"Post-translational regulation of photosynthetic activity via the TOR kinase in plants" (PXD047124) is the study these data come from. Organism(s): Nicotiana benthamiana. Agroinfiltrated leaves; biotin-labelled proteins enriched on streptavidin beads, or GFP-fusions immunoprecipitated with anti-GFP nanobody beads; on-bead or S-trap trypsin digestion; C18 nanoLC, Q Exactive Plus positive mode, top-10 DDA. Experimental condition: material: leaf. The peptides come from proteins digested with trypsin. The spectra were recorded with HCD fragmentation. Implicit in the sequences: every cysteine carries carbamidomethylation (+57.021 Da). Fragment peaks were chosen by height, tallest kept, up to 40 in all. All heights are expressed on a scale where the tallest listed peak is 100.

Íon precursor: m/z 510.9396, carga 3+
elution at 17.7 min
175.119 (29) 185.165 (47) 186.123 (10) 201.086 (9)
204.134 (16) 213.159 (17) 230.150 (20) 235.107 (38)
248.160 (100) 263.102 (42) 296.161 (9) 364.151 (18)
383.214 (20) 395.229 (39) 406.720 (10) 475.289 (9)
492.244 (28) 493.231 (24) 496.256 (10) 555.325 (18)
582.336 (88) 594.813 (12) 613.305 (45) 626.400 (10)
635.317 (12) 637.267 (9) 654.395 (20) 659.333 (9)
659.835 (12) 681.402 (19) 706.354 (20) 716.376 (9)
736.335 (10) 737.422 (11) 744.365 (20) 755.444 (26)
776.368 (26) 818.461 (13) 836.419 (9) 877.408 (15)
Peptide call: VIRDAVTYTEHAR, 0.99
Modified residues: none
Formula: C66H107N21O21
Calculated monoisotopic mass: 1529.7950 Da
Share of listed intensity explained: 34%
Cleavages seen: 8 of 12
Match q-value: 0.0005
Precursor neutral mass: 1529.797 Da
Residues the ladder does not order: R3-A5, T9-E10, H11-A12
Assigned peaks: y1 175.119, a2 185.165, b2 213.159, y3 383.214, b5 555.325, y5 613.305, a6 626.400, b6 654.395, y11 2+ 659.835, y12 2+ 716.376, b7-H2O 737.422, b7 755.444, y6 776.368, y7 877.408